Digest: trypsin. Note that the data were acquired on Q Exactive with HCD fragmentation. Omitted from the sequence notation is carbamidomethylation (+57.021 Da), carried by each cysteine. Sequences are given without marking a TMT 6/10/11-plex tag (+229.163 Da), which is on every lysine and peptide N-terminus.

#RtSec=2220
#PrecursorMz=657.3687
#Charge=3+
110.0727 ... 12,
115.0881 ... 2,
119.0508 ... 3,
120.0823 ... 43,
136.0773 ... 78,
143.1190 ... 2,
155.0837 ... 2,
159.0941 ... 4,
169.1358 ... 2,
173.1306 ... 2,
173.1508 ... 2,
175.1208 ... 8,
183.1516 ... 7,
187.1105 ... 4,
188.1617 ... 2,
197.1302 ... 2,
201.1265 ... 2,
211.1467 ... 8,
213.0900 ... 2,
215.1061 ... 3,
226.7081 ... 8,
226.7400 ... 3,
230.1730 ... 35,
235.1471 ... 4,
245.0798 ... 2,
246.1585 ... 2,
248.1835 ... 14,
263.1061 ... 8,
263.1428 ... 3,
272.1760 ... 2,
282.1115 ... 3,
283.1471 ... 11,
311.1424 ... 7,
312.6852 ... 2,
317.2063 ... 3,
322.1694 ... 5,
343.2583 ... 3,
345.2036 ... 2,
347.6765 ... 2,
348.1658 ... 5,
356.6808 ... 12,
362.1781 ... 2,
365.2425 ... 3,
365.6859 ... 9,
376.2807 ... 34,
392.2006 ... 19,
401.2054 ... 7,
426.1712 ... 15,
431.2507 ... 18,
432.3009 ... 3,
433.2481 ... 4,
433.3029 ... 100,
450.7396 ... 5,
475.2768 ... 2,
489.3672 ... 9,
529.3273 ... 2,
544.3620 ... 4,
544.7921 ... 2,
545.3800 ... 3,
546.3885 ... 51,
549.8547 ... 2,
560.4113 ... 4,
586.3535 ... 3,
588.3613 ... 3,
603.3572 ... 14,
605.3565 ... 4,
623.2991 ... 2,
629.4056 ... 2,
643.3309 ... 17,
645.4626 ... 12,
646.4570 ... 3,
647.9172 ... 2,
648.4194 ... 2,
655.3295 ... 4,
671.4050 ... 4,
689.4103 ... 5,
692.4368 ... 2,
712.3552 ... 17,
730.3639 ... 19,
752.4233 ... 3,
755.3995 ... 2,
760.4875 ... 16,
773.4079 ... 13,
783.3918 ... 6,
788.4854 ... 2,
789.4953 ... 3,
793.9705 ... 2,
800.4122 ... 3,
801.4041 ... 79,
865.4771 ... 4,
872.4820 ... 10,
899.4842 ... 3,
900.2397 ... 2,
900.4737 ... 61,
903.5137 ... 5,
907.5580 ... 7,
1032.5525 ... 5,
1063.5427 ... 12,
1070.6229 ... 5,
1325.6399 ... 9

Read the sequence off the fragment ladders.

The precursor at m/z 657.3687 with charge 3+ has a neutral mass of 1969.084 Da.

y fragments, read from the C-terminus, starting with one water and one proton (19.018):
y1 376.2807: +357.2629 = K(+229.16)
y2 433.3029: +57.0222 = G
y3 546.3885: +113.0856 = L/I
y4 645.4626: +99.0741 = V
y5 760.4875: +115.0249 = D
y6 907.5580: +147.0705 = F
y7 1070.6229: +163.0649 = Y
Difference between MH+ and the last y ion: 899.47 = a gap, left open

b ladder as read from the N-terminus, with a proton (1.007) as the base:
b1 317.2063: +316.1990 = S with the terminal +229.16
b2 431.2507: +114.0444 = N
b4 643.3309: +212.0802 = a gap, perhaps D + P
b5 730.3639: +87.0330 = S
b6 801.4041: +71.0402 = A
b7 900.4737: +99.0696 = V
b8 1063.5427: +163.0690 = Y
b10 1325.6399: +262.0972 = a gap, perhaps D + F, or M + M

Partial sequence: SN[212.0802]SAVYFDVLGK. Each L may be isoleucine.

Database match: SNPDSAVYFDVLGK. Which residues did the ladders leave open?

PD weighs 212.080, for the gap of 212.0802.
Its calculated mass is 1969.056 Da, and the precursor gives 1969.084.

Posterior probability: 99%
Annotation: 120.0823 F immonium, 136.0773 Y immonium, 187.1105 internal-DV-CO, 213.0900 internal-PD, 215.1061 internal-DV, 230.1730 tag ion, 235.1471 internal-VY-CO, 263.1061 internal-FD, 263.1428 internal-VY, 283.1471 internal-YF-CO, 311.1424 internal-YF, 317.2063 b1, 362.1781 internal-FDV, 376.2807 y1, 426.1712 internal-YFD, 431.2507 b2, 433.3029 y2, 546.3885 y3, 643.3309 b4, 645.4626 y4, 646.4570 y4+i, 712.3552 b5-H2O, 730.3639 b5, 760.4875 y5, 773.4079 a6, 783.3918 b6-H2O, 801.4041 b6, 872.4820 a7, 900.4737 b7, 907.5580 y6, 1063.5427 b8, 1070.6229 y7, 1325.6399 b10